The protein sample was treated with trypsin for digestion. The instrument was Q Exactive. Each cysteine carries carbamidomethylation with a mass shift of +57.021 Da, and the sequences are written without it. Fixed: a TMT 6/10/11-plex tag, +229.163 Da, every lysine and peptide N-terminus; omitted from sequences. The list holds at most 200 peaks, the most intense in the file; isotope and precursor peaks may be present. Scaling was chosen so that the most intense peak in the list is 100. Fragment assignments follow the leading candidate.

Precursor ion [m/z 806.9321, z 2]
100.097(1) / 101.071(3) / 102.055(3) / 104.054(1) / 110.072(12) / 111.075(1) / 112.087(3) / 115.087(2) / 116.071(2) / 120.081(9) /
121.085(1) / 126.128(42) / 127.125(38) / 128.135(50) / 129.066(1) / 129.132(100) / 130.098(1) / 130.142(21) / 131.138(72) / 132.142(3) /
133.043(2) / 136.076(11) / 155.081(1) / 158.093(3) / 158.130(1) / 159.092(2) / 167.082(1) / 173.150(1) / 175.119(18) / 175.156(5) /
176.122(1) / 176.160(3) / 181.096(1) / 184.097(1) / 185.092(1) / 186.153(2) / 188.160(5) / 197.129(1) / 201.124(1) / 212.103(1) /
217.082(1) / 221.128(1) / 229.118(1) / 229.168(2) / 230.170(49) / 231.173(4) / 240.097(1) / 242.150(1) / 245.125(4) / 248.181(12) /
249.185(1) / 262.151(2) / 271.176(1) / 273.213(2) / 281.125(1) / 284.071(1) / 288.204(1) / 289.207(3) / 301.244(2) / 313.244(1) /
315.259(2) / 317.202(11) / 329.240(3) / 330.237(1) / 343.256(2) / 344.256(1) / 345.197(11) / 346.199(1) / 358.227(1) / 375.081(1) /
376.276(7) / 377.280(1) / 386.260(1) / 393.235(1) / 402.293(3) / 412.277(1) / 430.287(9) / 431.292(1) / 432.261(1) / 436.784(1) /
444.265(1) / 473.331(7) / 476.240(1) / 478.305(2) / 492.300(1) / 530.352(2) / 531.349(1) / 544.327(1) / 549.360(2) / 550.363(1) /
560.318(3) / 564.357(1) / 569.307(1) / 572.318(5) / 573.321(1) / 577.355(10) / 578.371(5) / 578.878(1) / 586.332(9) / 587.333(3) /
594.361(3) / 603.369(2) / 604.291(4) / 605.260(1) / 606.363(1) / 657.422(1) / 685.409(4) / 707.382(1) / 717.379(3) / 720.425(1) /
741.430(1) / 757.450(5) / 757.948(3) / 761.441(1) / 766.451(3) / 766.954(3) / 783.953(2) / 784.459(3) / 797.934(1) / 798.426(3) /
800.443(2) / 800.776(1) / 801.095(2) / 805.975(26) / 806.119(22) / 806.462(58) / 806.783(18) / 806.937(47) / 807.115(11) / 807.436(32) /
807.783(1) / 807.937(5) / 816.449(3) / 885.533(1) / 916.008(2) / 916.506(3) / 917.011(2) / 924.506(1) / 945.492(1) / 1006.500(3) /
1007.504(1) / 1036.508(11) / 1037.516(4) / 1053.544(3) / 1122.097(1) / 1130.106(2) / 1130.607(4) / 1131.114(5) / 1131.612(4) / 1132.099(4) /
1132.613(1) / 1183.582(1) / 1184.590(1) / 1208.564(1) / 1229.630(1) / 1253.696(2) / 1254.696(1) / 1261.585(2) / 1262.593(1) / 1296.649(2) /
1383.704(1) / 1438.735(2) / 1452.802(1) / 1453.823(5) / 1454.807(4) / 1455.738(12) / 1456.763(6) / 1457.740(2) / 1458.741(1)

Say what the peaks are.
175.119 is y1 +R | 262.151 is y2 +S | 432.261 is y4 +AV | 560.318 is y5 +Q | 1036.508 is y9 | 1183.582 is y10 +F | 1296.649 is y11 +L | 317.202 is b1 +S | 430.287 is b2 +L | 577.355 is b3 +F | 761.441 is b5 +PS | 924.506 is b6 +Y | 1053.544 is b7 +E | 1438.735 is b11 | 158.093 is y1-NH3 | 245.125 is y2-NH3 | 412.277 is b2-H2O | 289.207 is a1 | 402.293 is a2 | 549.360 is a3 | 797.934 is parent-H2O^2 | 798.426 is parent-NH3^2 | 605.260 is PSYEQ internal | 101.071 is immonium Q | 102.055 is immonium E | 112.087 is immonium R-NH3 | 120.081 is immonium F | 136.076 is immonium Y | 230.170 is cleaved tag | 126.128 is reporter ion | 127.125 is reporter ion | 128.135 is reporter ion | 129.132 is reporter ion | 130.142 is reporter ion | 131.138 is reporter ion | 121.085 is immonium F+i | 132.142 is reporter ion+i | 176.122 is y1+i | 231.173 is cleaved tag+i | 431.292 is b2+i | 550.363 is a3+i | 1037.516 is y9+i | 1184.590 is y10+i

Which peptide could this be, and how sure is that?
{"SLFPSYEQAVSR": 0.99}